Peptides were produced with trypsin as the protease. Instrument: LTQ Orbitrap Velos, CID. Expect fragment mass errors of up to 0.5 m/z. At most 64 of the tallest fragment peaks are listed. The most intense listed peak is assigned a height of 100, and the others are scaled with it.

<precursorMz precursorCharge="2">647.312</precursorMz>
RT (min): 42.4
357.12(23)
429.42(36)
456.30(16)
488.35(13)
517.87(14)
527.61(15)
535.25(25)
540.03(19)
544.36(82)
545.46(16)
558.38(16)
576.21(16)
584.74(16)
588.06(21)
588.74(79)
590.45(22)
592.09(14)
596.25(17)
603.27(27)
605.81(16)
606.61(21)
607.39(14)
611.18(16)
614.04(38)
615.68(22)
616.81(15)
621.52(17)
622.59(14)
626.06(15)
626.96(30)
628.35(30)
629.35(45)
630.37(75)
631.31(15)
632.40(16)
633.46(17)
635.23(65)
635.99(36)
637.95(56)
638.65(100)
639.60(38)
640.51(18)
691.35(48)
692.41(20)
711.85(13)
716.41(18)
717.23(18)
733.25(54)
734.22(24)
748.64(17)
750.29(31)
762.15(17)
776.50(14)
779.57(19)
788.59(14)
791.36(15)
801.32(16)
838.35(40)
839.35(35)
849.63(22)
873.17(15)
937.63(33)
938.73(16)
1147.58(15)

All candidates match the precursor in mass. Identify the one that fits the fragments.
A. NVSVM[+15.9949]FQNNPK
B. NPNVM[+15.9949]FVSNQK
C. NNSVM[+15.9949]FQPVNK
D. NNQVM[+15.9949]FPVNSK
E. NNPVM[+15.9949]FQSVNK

D = NNQVM[+15.9949]FPVNSK. Matched b and y ions by option: 2 for A, 2 for B, 2 for C, 10 for D and 2 for E.

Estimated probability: 99%
Peak assignments: 638.65 precursor-H2O++; 544.36 y5+; 733.25 b6-NH3+; 691.35 y6+; 838.35 y7+; 937.63 y8+; 750.29 b6+; 603.27 b5+; 734.22 b6-NH3+ isotope; 357.12 b3+; 590.45 y10++; 692.41 y6+ isotope; 545.46 y5+ isotope; 938.73 y8+ isotope; 456.30 b4+; 1147.58 b10+